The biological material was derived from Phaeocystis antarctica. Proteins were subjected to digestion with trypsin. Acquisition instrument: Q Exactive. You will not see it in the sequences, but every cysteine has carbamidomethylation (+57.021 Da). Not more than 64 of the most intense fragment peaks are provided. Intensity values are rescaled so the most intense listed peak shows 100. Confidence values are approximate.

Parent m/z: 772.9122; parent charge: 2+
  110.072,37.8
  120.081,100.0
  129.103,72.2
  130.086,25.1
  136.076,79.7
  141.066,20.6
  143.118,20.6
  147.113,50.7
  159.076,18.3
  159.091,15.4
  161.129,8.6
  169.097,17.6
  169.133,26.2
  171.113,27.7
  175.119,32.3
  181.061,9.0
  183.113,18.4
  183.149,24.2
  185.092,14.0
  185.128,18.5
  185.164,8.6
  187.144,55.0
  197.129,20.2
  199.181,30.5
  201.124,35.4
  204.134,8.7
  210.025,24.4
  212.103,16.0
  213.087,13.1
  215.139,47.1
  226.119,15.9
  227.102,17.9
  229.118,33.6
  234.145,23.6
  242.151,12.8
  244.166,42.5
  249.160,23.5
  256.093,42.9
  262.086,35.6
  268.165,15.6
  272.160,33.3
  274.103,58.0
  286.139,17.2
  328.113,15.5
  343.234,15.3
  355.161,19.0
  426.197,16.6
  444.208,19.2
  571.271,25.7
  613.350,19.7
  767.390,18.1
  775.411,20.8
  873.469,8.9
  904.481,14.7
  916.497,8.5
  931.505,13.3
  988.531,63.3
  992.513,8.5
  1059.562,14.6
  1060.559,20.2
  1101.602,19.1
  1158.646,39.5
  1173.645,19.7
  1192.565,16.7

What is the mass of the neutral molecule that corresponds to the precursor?
A neutral mass of 1543.810 Da follows from (m/z − 1.00728) × 2.

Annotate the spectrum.
ion	m/z
y1 +K	147.113
y2 +S	234.145
y7	775.411
y9 +GV	931.505
y10 +G	988.531
y11 +L	1101.602
y12 +G	1158.646
b2 +AS	159.076
b3 +D	274.103
b5 +LG	444.208
y1-H2O	129.103
y1-NH3	130.086
b2-H2O	141.066
b3-H2O	256.093
b5-H2O	426.197
internal DLG	286.139

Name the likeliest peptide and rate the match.
#1 ASDLGLGGVAEELVSK - 99%

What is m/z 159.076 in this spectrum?
The ion at m/z 159.076 is b2, corresponding to the first 2 residues (AS), charge 1+.

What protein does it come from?
ArsA/GET3 Anion-transporting ATPase-like domain-containing protein (PANT1444_LOCUS187, A0A7S0HAT0), residues 255 to 270.